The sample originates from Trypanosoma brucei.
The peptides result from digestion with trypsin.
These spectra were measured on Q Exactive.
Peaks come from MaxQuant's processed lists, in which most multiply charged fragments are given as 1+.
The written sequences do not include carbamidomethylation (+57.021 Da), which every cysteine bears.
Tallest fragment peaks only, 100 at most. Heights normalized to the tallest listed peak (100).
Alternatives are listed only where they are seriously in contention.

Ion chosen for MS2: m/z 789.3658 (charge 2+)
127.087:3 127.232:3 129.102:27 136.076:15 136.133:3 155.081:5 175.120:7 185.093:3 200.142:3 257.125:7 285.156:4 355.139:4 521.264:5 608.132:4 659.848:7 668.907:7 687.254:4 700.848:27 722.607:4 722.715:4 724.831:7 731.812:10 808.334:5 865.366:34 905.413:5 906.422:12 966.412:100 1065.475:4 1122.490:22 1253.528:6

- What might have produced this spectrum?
  VAGPMGVTGGDDTSGTR
Confidence: near certain, 99%
Lower-ranked matches: -

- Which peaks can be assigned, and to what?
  [(175.120, "y1"), (521.264, "y5"), (808.334, "y8"), (865.366, "y9"), (966.412, "y10"), (1065.475, "y11"), (1122.490, "y12"), (1253.528, "y13"), (200.142, "a3"), (127.087, "GP-CO internal"), (155.081, "GP internal")]

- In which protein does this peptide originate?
  Uncharacterized protein (Tb11.03.0330, Q387G9), residues 679 to 695.

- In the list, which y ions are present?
  y1, y5, y8, y9, y10, y11, y12 and y13.